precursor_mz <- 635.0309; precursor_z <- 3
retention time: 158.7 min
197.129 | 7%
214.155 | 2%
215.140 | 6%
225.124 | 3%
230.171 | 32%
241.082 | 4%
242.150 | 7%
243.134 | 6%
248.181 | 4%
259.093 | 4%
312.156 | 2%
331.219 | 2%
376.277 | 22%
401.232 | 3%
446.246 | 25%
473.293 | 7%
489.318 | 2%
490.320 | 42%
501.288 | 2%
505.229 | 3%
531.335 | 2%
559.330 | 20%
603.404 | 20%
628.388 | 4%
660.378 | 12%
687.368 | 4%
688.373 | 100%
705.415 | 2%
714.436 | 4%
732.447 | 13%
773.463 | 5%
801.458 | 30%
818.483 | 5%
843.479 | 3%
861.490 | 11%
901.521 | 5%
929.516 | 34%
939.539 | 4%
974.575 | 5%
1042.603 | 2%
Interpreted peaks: 688.373 is b4, 490.320 is y2, 929.516 is b6, 230.171 is cleaved tag, 801.458 is b5, 446.246 is b2, 376.277 is y1, 559.330 is b3, 603.404 is y3, 732.447 is y4, 660.378 is a4, 861.490 is y5, 473.293 is y2-NH3, 242.150 is internal-IQ, 215.140 is internal-LE-CO, 243.134 is internal-LE, 901.521 is a6, 773.463 is a5, 974.575 is y6, 259.093 is internal-EE, 241.082 is internal-EE-H2O, 714.436 is y4-H2O, 225.124 is internal-LE-H2O, 843.479 is y5-H2O, 331.219 is b1, 214.155 is internal-IQ-CO, 531.335 is a3, 1042.603 is b7
Peptide: (tmt)-TDLEIQIEELNK(tmt)
How sure: high
Elemental formula: C78[13C]8H145N17[15N]2O28; Error: -0.4 ppm; Explained intensity: 91%; Bonds covered: 11 of 11; Protein match: Keratin, type I cytoskeletal 20 (KRT20, P35900); Position in protein: 188-199; Organism: Homo sapiens

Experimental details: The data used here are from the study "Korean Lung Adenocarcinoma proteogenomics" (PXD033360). Sample organism: Homo sapiens. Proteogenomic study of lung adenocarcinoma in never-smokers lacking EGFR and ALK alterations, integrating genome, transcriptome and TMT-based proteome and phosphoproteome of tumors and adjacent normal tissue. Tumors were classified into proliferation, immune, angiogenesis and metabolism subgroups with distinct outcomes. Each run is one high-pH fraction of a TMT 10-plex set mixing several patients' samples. Recorded for this sample: material: lung tissue; clinical group: never-smoker lung adenocarcinoma without EGFR or ALK alteration; extract: tryptic peptides, high-pH reversed-phase fraction, global proteome; fraction: 4. Proteins were cut into peptides with trypsin. Instrument: Q Exactive; fragmentation: HCD.